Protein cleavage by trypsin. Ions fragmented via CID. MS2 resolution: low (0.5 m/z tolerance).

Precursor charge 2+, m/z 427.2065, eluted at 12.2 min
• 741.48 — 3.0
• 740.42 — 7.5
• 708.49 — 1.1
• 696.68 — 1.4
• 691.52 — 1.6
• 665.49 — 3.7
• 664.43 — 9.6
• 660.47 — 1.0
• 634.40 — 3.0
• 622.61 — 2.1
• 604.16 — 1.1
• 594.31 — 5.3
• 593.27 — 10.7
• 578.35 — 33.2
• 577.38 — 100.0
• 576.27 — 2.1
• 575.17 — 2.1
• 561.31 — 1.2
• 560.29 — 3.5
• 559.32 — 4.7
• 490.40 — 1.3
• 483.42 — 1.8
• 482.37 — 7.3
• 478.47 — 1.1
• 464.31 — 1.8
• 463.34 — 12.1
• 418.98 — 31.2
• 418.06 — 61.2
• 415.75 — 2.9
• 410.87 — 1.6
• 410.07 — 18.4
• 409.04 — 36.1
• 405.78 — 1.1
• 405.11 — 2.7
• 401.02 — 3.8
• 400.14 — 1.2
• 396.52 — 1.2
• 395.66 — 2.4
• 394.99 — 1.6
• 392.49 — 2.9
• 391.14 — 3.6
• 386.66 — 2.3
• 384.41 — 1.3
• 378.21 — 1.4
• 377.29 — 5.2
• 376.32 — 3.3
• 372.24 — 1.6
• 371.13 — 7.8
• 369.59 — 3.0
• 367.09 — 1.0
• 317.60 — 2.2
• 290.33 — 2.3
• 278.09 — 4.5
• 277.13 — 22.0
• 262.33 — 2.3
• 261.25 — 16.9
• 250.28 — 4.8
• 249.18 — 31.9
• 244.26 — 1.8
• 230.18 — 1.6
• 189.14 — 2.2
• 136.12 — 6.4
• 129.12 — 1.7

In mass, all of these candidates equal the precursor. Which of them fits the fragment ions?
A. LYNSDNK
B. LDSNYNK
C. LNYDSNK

A fits best. Matched b and y ions: 10 for A, 4 for B and 6 for C.

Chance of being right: 0.98
Annotation: y2 (261.25) | y3 (376.32) | y4 (463.34) | y5 (577.38) | y6 (740.42) | b2 (277.13) | b3 (391.14) | b5 (593.27) | y5-H2O (559.32) | b5-NH3 (576.27) | a2 (249.18) | prec-H2O^2+ (418.06) | immonium Y (136.12) | y4 iso1 (464.31) | y5 iso1 (578.35) | b5 iso1 (594.31) | y6 iso1 (741.48)